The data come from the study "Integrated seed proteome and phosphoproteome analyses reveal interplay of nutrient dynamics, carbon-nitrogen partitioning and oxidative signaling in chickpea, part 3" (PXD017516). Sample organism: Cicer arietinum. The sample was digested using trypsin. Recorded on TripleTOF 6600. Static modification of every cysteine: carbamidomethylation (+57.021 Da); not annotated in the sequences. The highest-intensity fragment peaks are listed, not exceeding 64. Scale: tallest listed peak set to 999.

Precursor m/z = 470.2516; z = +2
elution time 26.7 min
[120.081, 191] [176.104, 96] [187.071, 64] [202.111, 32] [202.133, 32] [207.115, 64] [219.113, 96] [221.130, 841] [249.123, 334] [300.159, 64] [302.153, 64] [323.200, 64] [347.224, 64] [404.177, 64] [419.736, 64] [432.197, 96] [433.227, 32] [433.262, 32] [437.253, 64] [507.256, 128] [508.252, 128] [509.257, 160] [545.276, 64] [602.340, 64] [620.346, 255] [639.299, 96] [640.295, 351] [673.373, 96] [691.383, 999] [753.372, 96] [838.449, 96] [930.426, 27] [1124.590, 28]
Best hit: TFAICSLK (firm)
Elemental formula: C42H70N10O12S; Theoretical neutral mass: 938.4895 Da; Mass error: -0.9 ppm; Explained intensity: 67%; Backbone bonds with an ion: 5 of 7; From protein: DNA damage-binding protein 1 isoform X1 (LOC101506983, A0A3Q7XUQ0); Position in protein: 726-733; Species: Cicer arietinum
Fragment ions: 347.22 (y3), 507.26 (y4), 620.35 (y5), 691.38 (y6), 838.45 (y7), 419.74 (y7^2), 249.12 (b2), 602.34 (y5-H2O), 673.37 (y6-H2O), 302.15 (b3-H2O), 221.13 (a2), 219.11 (int(FA)), 120.08 (imm. F)